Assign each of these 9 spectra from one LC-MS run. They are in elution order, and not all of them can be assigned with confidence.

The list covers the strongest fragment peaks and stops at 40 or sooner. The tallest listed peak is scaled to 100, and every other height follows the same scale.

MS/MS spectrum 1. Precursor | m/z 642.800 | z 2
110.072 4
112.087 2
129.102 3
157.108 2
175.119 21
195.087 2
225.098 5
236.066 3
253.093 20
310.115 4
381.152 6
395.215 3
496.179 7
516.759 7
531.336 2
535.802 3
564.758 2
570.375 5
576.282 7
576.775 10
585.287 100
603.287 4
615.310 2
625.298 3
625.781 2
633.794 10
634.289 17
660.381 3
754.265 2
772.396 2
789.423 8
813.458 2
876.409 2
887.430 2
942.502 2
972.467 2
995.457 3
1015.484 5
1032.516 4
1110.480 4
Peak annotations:
immonium H: 110.072
immonium R-NH3: 112.087
y1-H2O: 157.108
y1: 175.119
int(HG): 195.087
a2: 225.098
b2: 253.093
b3: 310.115
b4: 381.152
y6++: 395.215
b5: 496.179
y9++: 516.759
y4: 531.336
y10-H2O++: 576.282
y10-NH3++: 576.775
y10++: 585.287
p-H2O++: 633.794
p-NH3++: 634.289
y5: 660.381
b7: 754.265
y6-NH3: 772.396
y6: 789.423
y7-NH3: 887.430
y9-NH3: 1015.484
y9: 1032.516
b10: 1110.480
Candidate peptides:
* DHGADEESIRR (0.99)
Monoisotopic mass: 1283.5854 Da
Protein: Tyrosine specific protein phosphatase (FRAAL1993, Q0RP91)
Organism: Frankia alni
Measured neutral mass: 1283.585 Da

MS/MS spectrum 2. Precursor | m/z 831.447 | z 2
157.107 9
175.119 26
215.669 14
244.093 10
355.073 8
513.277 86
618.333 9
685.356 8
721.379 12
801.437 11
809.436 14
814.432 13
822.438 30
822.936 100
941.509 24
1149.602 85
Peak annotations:
y1-H2O: 157.107
y1: 175.119
b4: 513.277
b6: 721.379
p-H2O++: 822.438
p-NH3++: 822.936
y9: 941.509
y11: 1149.602
Candidate peptides:
* RQLDAHPQVAATAQR (0.60)
Measured neutral mass: 1660.879 Da

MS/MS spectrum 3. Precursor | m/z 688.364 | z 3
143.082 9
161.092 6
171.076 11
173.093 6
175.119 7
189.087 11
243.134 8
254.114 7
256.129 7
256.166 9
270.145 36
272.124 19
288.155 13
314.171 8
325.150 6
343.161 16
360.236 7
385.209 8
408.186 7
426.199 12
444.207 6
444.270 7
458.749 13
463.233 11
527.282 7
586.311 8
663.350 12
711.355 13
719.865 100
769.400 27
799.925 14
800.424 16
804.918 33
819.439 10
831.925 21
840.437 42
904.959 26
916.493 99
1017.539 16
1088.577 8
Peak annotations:
a2: 161.092
b2-H2O: 171.076
b2: 189.087
b3-H2O: 270.145
b3: 288.155
y3: 360.236
y15-CH4SO++: 799.925
y15-CH4SO++ isotope: 800.424
y15++: 831.925
Candidate peptides:
* STVIPDM[Oxidation]LGHTIAVHDGRK (0.60)
Measured neutral mass: 2062.070 Da
Likely co-fragmented peptide: TSTATPGVTVGAMGK [z=2] - y5 463.233, y7 663.350, y9 819.439, y10 916.493, y11 1017.539, y12 1088.577

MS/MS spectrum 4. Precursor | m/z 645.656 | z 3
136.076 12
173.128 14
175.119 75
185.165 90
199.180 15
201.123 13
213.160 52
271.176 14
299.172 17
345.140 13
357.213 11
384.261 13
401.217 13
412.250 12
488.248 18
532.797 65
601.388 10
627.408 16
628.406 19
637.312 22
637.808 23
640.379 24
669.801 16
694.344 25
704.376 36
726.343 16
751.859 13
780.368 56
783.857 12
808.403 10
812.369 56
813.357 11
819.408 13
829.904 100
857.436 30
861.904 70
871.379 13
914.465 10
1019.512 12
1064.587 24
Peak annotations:
y1: 175.119
a2: 185.165
b2: 213.160
y8++: 488.248
y11++: 669.801
y12-CH4SO++: 694.344
y12++: 726.343
y13-CH4SO++: 751.859
y14-CH4SO++: 780.368
y13++: 783.857
y14++: 812.369
y15-CH4SO++: 829.904
y15++: 861.904
Candidate peptides:
* LVVGDLTM[Oxidation]DEESREVAR (0.90)
Monoisotopic mass: 1933.9415 Da
Protein: Two-component system response regulator (Partial match) (FRAAL0685, Q0RSU6)
Organism: Frankia alni
Measured neutral mass: 1933.946 Da

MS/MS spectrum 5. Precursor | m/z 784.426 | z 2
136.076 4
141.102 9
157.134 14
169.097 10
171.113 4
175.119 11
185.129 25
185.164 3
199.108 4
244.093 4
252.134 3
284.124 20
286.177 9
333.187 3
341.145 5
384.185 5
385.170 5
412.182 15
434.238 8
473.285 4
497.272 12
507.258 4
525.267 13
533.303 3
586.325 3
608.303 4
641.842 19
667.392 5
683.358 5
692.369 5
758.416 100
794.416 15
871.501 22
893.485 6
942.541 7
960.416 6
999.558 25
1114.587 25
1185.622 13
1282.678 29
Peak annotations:
int(PA-CO): 141.102
a2: 157.134
int(PA): 169.097
int(TP-CO): 171.113
y1: 175.119
b2: 185.129
int(TP): 199.108
int(ADG): 244.093
int(PAD): 284.124
b3: 286.177
y3: 333.187
int(PADG): 341.145
int(TPAD): 385.170
int(PADGA): 412.182
y4: 434.238
int(PQVTA): 497.272
int(PADGAL): 525.267
y5: 533.303
b7-H2O: 608.303
y13++: 641.842
y14-H2O++: 683.358
y14++: 692.369
y7: 758.416
y8: 871.501
y9: 942.541
y10: 999.558
y11: 1114.587
y12: 1185.622
y13: 1282.678
Candidate peptides:
* ALTPADGALPQVTASR (0.99)
Monoisotopic mass: 1566.8366 Da
Protein: D-alanine--D-alanine ligase (ddlA, Q0RDM2)
Organism: Frankia alni
Measured neutral mass: 1566.837 Da
Likely co-fragmented peptide: WRADGTTDGLADAQVGTYGAVAR [z=3] - y5 473.285, y8 794.416, y9 893.485, b9 960.416

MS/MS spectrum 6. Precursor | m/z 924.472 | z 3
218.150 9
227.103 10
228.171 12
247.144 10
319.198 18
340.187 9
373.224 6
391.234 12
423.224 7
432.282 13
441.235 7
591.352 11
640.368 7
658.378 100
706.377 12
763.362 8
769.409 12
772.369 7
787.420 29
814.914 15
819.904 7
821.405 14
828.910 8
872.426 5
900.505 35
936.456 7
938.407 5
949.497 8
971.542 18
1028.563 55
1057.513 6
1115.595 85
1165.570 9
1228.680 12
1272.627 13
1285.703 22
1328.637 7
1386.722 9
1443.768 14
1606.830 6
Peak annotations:
y2: 218.150
int(EP): 227.103
b2: 228.171
y3: 319.198
int(LEP): 340.187
b3-H2O: 373.224
b3: 391.234
y4: 432.282
int(PELT): 441.235
b5: 591.352
y6-H2O: 640.368
y6: 658.378
b6: 706.377
b14-H2O++: 763.362
y7-H2O: 769.409
b14++: 772.369
y7: 787.420
b15-H2O++: 819.904
b7: 821.405
b15++: 828.910
b16++: 872.426
y8: 900.505
b18++: 936.456
b8: 949.497
y9: 971.542
y10: 1028.563
b20++: 1057.513
y11: 1115.595
b10: 1165.570
y12: 1228.680
y24++: 1272.627
y13: 1285.703
b11: 1328.637
y15: 1443.768
y16: 1606.830
Candidate peptides:
* KVYSLDDKSEYGTGLSGALEPELTAK (0.99)
Monoisotopic mass: 2770.3913 Da
Protein: Branched-chain amino acid ABC transporter (FRAAL0725, Q0RSR2)
Organism: Frankia alni
Measured neutral mass: 2770.394 Da

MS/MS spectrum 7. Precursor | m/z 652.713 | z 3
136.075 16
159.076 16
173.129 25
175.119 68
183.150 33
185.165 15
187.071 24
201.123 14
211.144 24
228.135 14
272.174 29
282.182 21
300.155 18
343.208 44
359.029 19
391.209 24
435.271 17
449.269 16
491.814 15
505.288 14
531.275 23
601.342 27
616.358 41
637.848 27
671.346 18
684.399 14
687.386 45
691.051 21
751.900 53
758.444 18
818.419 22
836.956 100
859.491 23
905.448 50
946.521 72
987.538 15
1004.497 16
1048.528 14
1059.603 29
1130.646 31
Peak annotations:
immonium Y: 136.075
y1: 175.119
int(PLA): 282.182
b3: 391.209
b8++: 449.269
b5: 616.358
y6: 758.444
y7: 859.491
y8: 946.521
y9: 1059.603
y10: 1130.646
Candidate peptides:
* RAYPKPLAISTEILLDR (0.99)
Monoisotopic mass: 1955.1204 Da
Protein: NADH-quinone oxidoreductase (nuoG, Q0RRW2)
Organism: Frankia alni
Measured neutral mass: 1955.117 Da

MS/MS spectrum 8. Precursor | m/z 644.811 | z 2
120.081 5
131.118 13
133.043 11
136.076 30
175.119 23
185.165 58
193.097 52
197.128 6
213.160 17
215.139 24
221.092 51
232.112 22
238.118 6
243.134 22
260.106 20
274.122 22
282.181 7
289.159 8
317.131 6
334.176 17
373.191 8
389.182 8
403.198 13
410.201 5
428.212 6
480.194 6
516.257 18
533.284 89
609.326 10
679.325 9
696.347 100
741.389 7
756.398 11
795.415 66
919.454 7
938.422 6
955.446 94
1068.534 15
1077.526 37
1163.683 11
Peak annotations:
immonium F: 120.081
immonium C(cam): 133.043
immonium Y: 136.076
y1: 175.119
a2: 193.097
b2: 221.092
int(C[Carbamidomethyl]V-CO): 232.112
int(C[Carbamidomethyl]V): 260.106
int(IC[Carbamidomethyl]): 274.122
y2: 289.159
b3: 334.176
int(IC[Carbamidomethyl]V): 373.191
y4-NH3: 516.257
y4: 533.284
y5-NH3: 679.325
y5: 696.347
y6: 795.415
y7-NH3: 938.422
y7: 955.446
y8: 1068.534
Candidate peptides:
* GYIC[Carbamidomethyl]VYPFNR (0.99)
Monoisotopic mass: 1287.6070 Da
Protein: Coproheme decarboxylase (chdC, Q0RNY3)
Organism: Frankia alni
Measured neutral mass: 1287.607 Da

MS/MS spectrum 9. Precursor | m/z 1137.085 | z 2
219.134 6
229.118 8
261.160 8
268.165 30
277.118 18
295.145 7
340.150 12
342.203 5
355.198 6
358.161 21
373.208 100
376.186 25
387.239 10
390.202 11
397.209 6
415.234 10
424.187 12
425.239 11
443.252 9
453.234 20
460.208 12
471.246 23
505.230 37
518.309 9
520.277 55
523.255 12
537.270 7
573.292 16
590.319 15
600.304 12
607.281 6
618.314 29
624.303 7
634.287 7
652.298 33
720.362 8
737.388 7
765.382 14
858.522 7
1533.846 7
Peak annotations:
y4: 518.309
y8: 858.522
y15: 1533.846
Candidate peptides:
* TGGFTEFGGFSDVIGGILPVFR (0.60)
Measured neutral mass: 2272.155 Da

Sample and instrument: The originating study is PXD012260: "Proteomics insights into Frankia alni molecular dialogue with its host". Sampled organism(s): Frankia alni ACN14a. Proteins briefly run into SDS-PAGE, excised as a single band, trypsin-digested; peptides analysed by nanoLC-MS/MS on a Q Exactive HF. Experimental condition: strain: ACN14a. Peptides were generated by digestion with trypsin.